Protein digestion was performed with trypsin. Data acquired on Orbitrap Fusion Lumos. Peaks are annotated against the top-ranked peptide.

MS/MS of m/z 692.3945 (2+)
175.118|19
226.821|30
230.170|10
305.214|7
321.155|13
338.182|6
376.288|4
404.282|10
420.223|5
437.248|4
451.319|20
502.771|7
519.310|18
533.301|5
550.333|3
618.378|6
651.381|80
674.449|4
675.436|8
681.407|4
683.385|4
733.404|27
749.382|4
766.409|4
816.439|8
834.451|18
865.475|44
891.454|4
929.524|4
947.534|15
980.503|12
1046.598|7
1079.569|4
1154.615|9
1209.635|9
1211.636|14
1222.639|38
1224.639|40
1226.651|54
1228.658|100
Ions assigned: y1 +R = 175.118, y2 +Y = 338.182, y3 +V = 437.248, y4 +L = 550.333, y5 +T = 651.381, y6 +D = 766.409, y7 +V = 865.475, y8 +D = 980.503, b1 +[TMTpro]-V = 404.282, b2 +D = 519.310, b3 +V = 618.378, b4 +D = 733.404, b5 +T = 834.451, b6 +L = 947.534, b7 +V = 1046.598, y2-17 = 321.155, y3-17 = 420.223, y6-17 = 749.382, b5-18 = 816.439, b6-18 = 929.524, a1 = 376.288, precursor-18(2+) = 683.385, whole tag = 305.214
Call: [TMTpro]-VDVDTLVYR (almost certain)
Formula: C56[13C]7H103N13[15N]2O19
Explained intensity: 47%
Backbone bonds with an ion: 8 of 8
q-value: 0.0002
Observed mass: 1382.774 Da